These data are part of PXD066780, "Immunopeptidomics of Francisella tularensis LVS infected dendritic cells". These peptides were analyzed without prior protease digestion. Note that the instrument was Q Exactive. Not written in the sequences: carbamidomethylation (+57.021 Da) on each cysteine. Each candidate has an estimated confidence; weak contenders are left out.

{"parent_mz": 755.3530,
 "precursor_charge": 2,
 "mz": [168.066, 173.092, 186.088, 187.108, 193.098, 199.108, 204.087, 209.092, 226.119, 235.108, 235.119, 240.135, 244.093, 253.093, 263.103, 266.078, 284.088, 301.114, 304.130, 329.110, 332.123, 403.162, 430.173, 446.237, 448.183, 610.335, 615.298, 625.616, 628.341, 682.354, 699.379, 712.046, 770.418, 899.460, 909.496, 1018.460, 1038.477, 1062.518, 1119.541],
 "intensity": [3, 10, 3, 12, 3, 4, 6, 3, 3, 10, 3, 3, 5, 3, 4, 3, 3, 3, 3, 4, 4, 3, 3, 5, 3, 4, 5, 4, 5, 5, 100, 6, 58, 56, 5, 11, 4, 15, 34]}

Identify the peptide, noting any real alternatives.
  FDQGYEAPGVREAA - 0.99

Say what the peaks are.
446.237 -> y4 | 699.379 -> y7 | 770.418 -> y8 | 899.460 -> y9 | 1062.518 -> y10 | 1119.541 -> y11 | 263.103 -> b2 | 448.183 -> b4 | 682.354 -> y7-NH3 | 615.298 -> y12-H2O++ | 430.173 -> b4-H2O | 235.108 -> a2 | 186.088 -> internal QG | 226.119 -> internal APG | 244.093 -> internal DQ | 301.114 -> internal DQG | 610.335 -> internal PGVREA

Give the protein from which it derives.
Pre-mRNA-splicing factor SPF27 (Bcas2, Q9D287, Mus musculus), residues 19 to 32.